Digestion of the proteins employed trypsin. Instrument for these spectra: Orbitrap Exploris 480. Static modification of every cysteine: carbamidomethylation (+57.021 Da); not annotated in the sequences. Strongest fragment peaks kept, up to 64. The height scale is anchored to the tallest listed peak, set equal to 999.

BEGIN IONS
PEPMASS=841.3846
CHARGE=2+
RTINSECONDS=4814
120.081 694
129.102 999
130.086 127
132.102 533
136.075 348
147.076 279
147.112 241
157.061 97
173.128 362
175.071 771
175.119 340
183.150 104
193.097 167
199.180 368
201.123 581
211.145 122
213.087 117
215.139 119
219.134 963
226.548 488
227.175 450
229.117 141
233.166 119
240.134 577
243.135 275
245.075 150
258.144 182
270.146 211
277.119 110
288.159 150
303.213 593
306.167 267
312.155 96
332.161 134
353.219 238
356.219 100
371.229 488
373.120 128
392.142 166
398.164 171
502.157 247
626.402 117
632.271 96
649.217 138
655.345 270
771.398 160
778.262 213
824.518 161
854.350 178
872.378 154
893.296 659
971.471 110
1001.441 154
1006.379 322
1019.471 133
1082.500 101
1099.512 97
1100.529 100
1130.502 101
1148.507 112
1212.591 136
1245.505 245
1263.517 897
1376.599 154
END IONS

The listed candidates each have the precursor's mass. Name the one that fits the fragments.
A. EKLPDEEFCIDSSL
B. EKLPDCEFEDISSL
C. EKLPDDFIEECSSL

Select B (EKLPDCEFEDISSL). Tally of matched b and y ions: 7 for A, 10 for B and 6 for C.

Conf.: confident
What each peak is: 219.13 = y2, 1263.52 = b10, 120.08 = imm. F, 201.12 = y2-H2O, 240.13 = b2-H2O, 132.10 = y1, 371.23 = b3, 306.17 = y3, 502.16 = PDCE internal, 1245.51 = b10-H2O, 353.22 = b3-H2O, 258.14 = b2, 392.14 = FED internal, 1001.44 = b8-H2O, 1376.60 = b11, 872.38 = b7, 288.16 = y3-H2O, 373.12 = PDC internal, 1148.51 = b9, 632.27 = b10^2